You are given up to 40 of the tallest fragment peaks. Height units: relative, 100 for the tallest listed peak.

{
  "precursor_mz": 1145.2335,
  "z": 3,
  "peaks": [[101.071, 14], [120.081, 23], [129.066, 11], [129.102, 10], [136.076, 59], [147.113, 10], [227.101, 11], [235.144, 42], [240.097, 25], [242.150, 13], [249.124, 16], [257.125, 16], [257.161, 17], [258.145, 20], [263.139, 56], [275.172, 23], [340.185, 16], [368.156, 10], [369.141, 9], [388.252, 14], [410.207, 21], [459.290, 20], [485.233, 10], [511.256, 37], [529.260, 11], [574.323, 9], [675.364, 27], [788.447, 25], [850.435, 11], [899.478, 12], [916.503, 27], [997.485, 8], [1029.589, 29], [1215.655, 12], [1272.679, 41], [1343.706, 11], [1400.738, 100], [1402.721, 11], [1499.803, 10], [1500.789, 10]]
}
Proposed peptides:
#1 YVFTPEIFM(ox)YLEEQQVGAGGEIQLTDAIQK - 0.99
Mods: oxidation on M9
Intensity explained: 91%
Cleavages seen: 19 of 29
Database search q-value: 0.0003
Observed mass: 3432.679 Da
Residues the ladder does not order: Y1-V2, P5-I7, M9-Q15, G20-E21
Assignments: 101.071 Imm-Q, 120.081 Imm-F, 129.066 int GA, 129.102 y1-H2O+, 136.076 Imm-Y, 147.113 y1+, 227.101 int PE, 235.144 a2+, 242.150 int IQ, 249.124 int FT, 257.125 int QQ, 257.161 y2-H2O+, 258.145 y2-NH3+, 263.139 b2+, 275.172 y2+, 340.185 int PEI, 388.252 y3+, 410.207 b3+, 459.290 y4+, 485.233 int EQQV, 511.256 b4+, 574.323 y5+, 675.364 y6+, 788.447 y7+, 850.435 b7+, 899.478 y8-NH3+, 916.503 y8+, 997.485 b8+, 1029.589 y9+, 1215.655 y11+, 1272.679 y12+, 1343.706 y13+, 1400.738 y14+, 1499.803 y15+

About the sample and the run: Species: Bacillus subtilis subsp. subtilis str. 168. Recorded for this sample: strain: 168. Digestion: trypsin. Analysis was carried out on Q Exactive.